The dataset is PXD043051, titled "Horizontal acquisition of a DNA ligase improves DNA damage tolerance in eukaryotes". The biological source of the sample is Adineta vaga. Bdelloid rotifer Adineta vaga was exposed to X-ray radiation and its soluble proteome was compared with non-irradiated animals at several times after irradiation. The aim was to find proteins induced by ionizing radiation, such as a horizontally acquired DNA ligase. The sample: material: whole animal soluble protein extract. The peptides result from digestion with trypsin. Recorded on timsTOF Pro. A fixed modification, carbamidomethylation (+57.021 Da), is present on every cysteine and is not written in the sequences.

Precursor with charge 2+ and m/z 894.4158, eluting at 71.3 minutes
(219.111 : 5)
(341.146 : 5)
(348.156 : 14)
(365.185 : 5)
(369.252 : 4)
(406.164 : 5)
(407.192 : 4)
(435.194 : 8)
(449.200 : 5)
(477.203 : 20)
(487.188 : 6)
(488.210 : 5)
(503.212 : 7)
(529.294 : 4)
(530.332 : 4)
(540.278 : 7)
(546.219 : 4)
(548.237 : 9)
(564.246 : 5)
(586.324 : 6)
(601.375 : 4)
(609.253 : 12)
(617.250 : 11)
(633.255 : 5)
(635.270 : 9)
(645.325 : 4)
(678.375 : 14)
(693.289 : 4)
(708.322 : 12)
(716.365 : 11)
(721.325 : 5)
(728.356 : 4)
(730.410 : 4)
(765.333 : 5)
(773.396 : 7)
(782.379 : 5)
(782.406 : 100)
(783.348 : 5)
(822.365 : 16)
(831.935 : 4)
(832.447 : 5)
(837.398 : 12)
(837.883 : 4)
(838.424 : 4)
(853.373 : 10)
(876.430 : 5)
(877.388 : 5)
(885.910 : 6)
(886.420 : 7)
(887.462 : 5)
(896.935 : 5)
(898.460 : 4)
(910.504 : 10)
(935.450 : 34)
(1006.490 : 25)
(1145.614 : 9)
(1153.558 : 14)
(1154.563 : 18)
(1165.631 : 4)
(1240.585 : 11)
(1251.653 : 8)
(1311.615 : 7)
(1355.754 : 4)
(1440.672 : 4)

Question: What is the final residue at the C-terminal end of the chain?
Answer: That is lysine (K).

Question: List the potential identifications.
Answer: AFEEASFALNVDEMSK - 99%

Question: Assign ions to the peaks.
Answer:
219.11 → b2
348.16 → b3
365.19 → y3
406.16 → internal-FEE
449.20 → a4
477.20 → b4
548.24 → b5
609.25 → y5
617.25 → b6-H2O
635.27 → b6
708.32 → y6
822.37 → y7
853.37 → b8
885.91 → parent-NH3²⁺
935.45 → y8
1006.49 → y9
1153.56 → y10
1154.56 → y10 M+1
1240.59 → y11
1311.62 → y12
1440.67 → y13

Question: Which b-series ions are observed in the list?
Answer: b2, b3, b4, b5, b6 and b8.